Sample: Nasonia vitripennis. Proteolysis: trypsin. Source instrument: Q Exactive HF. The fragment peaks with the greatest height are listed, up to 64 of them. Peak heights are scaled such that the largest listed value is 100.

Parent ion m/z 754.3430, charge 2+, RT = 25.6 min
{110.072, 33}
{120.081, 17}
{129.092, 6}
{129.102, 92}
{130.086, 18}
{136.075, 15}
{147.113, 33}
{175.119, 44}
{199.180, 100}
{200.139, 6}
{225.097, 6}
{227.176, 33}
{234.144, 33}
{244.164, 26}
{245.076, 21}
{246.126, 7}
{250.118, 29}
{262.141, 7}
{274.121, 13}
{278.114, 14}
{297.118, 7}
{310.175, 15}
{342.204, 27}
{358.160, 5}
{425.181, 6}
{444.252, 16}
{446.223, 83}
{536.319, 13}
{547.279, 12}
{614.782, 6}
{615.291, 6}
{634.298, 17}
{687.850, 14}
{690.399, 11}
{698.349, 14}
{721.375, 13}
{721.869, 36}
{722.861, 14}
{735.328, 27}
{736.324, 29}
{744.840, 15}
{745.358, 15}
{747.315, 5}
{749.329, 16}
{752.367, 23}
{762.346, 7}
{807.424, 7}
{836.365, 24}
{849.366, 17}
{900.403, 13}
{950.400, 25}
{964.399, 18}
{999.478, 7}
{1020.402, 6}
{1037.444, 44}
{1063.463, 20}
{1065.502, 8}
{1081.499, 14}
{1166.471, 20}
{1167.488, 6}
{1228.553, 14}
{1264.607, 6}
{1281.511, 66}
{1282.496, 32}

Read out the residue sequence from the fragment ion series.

Given a precursor m/z of 754.3430 and a charge of 2+, the neutral mass equals 1506.671 Da.

y series from the C-terminal end, starting value H2O + H+ (19.018):
y1 147.113: +128.095 = K
y2 234.144: +87.031 = S
y4 446.223: +212.079 = perhaps D + P (order unknown)
y5 547.279: +101.056 = T
y6 634.298: +87.019 = S
y7 749.329: +115.031 = D
y8 836.365: +87.036 = S
y9 950.400: +114.035 = N
y10 1037.444: +87.044 = S
y11 1166.471: +129.027 = E
y12 1281.511: +115.040 = D
Subtract the last y ion from the whole peptide (MH+): 226.17 = a gap consistent with L/I + L/I

b series | from N-terminus | start H+ (1.007):
b2 227.176: +226.169 = a gap consistent with L/I + L/I
b3 342.204: +115.028 = D

What the steps support is {226.169}DESNSDST{212.079}SK; they leave the rest open.

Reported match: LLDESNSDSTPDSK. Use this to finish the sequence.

226.169: LL, 226.168 by calculation
212.079: PD, 212.080 by calculation
The peptide's calculated mass is 1506.669 Da.

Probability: 99%
Interpreted peaks:
199.180: a2
129.102: y1-H2O
446.223: y4
1281.511: y12
1037.444: y10
147.113: y1
234.144: y2
227.176: b2
342.204: b3
950.400: y9
836.365: y8
245.076: internal-DE
1166.471: y11
130.086: y1-NH3
634.298: y6
749.329: y7
547.279: y5
1020.402: y10-NH3
358.160: internal-LDE